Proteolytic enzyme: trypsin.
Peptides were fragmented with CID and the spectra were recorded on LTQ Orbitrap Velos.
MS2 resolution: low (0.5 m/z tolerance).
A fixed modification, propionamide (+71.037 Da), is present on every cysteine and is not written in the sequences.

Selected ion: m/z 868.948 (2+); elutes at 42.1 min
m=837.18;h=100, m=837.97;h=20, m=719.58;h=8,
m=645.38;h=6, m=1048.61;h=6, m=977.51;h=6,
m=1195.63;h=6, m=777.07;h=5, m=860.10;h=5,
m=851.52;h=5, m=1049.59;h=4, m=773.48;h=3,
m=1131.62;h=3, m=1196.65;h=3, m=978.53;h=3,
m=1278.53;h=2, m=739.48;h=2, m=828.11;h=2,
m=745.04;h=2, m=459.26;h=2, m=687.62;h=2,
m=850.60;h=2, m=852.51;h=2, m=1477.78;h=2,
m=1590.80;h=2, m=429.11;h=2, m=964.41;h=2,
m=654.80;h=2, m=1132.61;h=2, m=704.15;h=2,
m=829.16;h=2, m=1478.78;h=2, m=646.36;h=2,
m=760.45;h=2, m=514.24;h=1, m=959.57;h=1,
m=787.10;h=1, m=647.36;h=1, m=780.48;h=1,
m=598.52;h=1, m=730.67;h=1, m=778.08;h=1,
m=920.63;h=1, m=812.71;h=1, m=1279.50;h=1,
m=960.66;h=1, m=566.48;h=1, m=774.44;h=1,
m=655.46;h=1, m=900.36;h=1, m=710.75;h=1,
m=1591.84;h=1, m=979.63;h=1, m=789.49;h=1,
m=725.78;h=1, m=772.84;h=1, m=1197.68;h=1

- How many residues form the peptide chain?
  It contains 17 residues.

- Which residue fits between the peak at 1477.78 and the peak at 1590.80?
  The residue mass of leucine or isoleucine (L/I) is 113.08, which matches the gap of 113.02.

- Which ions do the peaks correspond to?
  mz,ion
459.26,y5+
645.38,y7+
773.48,y8+
977.51,y10+
1048.61,y11+
1195.63,y12+
719.58,y14++
777.07,y15++
429.11,b4+
964.41,b9+
1278.53,b12+
1477.78,b15+
739.48,b15++
1590.80,b16+
1131.62,b11-H2O+
860.10,precursor-H2O++
646.36,y7+ 13C
774.44,y8+ 13C
978.53,y10+ 13C
1049.59,y11+ 13C
1196.65,y12+ 13C
1279.50,b12+ 13C
1478.78,b15+ 13C
1591.84,b16+ 13C

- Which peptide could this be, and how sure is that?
  LADEIM(+15.99)AGFKGEGAAIK (very high)